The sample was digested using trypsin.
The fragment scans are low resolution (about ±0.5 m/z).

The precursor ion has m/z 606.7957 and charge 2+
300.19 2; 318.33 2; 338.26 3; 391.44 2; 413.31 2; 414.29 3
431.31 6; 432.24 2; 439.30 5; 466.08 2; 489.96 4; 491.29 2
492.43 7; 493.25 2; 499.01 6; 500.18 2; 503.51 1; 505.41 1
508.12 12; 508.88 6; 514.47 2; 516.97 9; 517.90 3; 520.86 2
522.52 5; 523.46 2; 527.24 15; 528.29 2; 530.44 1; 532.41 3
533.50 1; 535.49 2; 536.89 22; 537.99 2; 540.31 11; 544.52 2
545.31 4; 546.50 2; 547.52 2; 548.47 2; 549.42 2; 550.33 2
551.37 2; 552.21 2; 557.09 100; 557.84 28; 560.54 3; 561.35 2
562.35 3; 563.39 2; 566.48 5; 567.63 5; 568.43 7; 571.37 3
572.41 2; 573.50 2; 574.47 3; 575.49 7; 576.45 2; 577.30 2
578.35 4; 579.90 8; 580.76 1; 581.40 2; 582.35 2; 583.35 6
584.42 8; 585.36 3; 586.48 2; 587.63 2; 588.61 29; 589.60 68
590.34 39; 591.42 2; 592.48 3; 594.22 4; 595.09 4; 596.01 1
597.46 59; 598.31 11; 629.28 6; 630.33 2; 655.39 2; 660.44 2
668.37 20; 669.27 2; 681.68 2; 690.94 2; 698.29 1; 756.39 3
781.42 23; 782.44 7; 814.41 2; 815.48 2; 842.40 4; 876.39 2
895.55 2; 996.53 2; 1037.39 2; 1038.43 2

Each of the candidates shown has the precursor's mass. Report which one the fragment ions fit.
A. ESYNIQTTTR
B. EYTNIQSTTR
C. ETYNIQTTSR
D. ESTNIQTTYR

D

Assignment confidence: 0.99
Annotated peaks:
338.26  y2
439.30  y3
540.31  y4
668.37  y5
781.42  y6
318.33  b3
545.31  b5
414.29  b4-H2O
527.24  b5-H2O
756.39  b7-H2O
597.46  prec-H2O²⁺
669.27  y5 13C
782.44  y6 13C